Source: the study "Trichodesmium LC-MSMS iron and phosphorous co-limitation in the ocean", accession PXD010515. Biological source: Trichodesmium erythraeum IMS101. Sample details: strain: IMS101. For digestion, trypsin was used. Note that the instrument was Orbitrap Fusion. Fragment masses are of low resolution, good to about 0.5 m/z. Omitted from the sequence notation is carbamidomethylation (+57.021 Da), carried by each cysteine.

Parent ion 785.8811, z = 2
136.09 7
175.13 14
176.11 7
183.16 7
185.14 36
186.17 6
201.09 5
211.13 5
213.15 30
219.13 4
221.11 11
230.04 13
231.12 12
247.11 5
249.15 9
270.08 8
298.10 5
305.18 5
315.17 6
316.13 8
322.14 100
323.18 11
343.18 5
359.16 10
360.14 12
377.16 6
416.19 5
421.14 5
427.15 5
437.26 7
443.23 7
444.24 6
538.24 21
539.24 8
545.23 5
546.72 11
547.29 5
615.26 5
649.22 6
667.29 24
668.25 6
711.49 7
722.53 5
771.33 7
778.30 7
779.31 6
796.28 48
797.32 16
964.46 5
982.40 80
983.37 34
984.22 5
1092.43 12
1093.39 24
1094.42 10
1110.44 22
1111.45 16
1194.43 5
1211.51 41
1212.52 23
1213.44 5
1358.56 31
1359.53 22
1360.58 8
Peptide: LVFTQWEETDFR - secure, 99%
Error: +0.8 ppm | Bond coverage: 10 of 11 | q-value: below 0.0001 | Measured neutral mass: 1569.748 Da | Order taken from the database: L1-V2
Labelled peaks: y1 at 175.13; a2 at 185.14; b2 at 213.15; y2-NH3 at 305.18; y2 at 322.14; b3-NH3 at 343.18; b3 at 360.14; y3 at 437.26; b4-H2O at 443.23; y4 at 538.24; y4 13C at 539.24; y8-H2O 2+ at 546.72; y5-H2O at 649.22; y5 at 667.29; y5 13C at 668.25; y6-H2O at 778.30; y6 at 796.28; y6 13C at 797.32; y7-H2O at 964.46; y7 at 982.40; y7 13C at 983.37; y8-H2O at 1092.43; y8-NH3 at 1093.39; y8-NH3 13C at 1094.42; y8 at 1110.44; y8 13C at 1111.45; y9-NH3 at 1194.43; y9 at 1211.51; y9 13C at 1212.52; y10 at 1358.56; y10 13C at 1359.53